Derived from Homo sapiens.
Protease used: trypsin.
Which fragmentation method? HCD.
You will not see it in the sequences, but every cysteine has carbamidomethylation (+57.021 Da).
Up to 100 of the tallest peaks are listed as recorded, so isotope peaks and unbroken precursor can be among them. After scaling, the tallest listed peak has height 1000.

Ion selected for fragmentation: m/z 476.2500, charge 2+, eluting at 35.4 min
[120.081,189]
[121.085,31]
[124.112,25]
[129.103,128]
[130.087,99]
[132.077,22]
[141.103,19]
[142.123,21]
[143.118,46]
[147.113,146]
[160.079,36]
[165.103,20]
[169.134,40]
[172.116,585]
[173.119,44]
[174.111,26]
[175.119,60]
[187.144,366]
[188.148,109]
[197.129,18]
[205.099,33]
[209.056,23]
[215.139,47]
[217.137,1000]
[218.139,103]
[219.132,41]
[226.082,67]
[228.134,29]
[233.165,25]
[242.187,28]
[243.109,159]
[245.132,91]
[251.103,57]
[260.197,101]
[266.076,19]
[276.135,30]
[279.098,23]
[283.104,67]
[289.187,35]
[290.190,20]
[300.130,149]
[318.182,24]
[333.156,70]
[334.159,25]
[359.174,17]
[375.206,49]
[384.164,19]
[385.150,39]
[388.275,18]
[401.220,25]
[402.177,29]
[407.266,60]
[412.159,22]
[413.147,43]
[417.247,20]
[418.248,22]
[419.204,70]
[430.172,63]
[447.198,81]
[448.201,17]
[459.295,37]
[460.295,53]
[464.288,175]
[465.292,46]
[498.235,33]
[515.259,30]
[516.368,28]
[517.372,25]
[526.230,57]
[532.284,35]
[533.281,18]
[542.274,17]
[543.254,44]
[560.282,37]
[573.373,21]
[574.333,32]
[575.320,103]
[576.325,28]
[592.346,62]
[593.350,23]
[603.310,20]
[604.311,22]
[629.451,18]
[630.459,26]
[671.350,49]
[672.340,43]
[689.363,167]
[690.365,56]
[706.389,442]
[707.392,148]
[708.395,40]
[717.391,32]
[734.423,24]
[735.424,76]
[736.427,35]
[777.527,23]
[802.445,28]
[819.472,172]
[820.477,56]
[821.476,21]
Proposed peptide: MLNQGFLK isolated at M+1 (0.90)
Modifications: none
Formula: C43H71N11O11S
Share of listed intensity explained: 57%
Bond coverage: 7 of 7
Protein match: F-box only protein 28 (FBXO28, Q9NVF7)
Residues: 101-108
Organism: Homo sapiens
Residues whose order the peaks leave open: none
Interpreted peaks:
217.137	a2
706.389	y6
120.081	F immonium
464.288	y4
819.472	y7
689.363	y6-NH3
243.109	internal NQ
300.130	internal NQG
707.392	y6 13C
147.113	y1
129.103	y1-H2O
218.139	a2 13C
575.320	y5-NH3
260.197	y2
130.087	y1-NH3
245.132	b2
447.198	internal NQGF
333.156	internal QGF
592.346	y5
407.266	y3
820.477	y7 13C
690.365	y6-NH3 13C
465.292	y4 13C
708.395	y6 13C2
205.099	internal GF
121.085	F immonium 13C
228.134	internal LN
242.187	y2-H2O
802.445	y7-NH3
576.325	y5-NH3 13C
334.159	internal QGF 13C
318.182	internal GFL
593.350	y5 13C
821.476	y7 13C2
448.201	internal NQGF 13C
359.174	b3